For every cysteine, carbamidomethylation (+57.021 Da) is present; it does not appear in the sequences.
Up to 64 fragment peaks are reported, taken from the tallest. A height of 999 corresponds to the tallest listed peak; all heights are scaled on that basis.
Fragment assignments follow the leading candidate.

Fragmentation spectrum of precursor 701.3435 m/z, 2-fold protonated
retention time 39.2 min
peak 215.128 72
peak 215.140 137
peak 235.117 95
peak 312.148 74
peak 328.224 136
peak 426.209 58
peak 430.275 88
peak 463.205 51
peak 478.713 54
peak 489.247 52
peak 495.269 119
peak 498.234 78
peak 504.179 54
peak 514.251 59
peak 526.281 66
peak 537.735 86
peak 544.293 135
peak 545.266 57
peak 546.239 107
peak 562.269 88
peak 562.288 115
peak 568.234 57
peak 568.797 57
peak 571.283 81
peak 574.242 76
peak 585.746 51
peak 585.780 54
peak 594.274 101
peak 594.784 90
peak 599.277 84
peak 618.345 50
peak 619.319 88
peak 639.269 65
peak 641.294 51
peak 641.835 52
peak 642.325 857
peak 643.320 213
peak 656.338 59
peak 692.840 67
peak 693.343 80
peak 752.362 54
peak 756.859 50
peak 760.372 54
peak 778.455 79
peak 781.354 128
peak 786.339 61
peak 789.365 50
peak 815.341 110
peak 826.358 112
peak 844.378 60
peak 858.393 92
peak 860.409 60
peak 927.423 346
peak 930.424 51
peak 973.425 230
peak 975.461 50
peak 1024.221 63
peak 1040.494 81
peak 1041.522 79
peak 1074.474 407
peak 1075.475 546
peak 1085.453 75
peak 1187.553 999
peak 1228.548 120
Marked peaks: 545.266: y4 | 642.325: y5 +P | 858.393: y7 +TD | 973.425: y8 +D | 1074.474: y9 +T | 537.735: y9(2+) | 1187.553: y10 +L | 594.274: y10(2+) | 215.140: b2 +TI | 328.224: b3 +L | 544.293: b5 +TD | 760.372: b7 +TD | 571.283: b10(2+) +PHF | 526.281: b5-H2O | 562.269: b10-H2O(2+) | 692.840: prec-NH3(2+) | 235.117: int PH | 495.269: int PHFI | 693.343: prec-NH3(2+)+i | 1075.475: y9+i
Best match: TILTDTDPHFIE (prob. 99%)
Mods: none | Molecular formula: C63H96N14O22 | Theoretical neutral mass: 1400.6824 Da | Share of listed intensity explained: 56% | Bond coverage: 7 of 11 | From protein: Xaa-pro dipeptidyl-peptidase (CCNA_02237, A0A0H3CBJ5) | Position in protein: 323-334 | Taxon: Caulobacter vibrioides

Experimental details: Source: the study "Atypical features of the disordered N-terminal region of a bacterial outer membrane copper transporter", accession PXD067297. In terms of species, the sample is from Caulobacter vibrioides NA1000. Sample conditions: strain: NA1000; medium: PYE. The proteins underwent trypsin digestion. The instrument used was timsTOF Pro.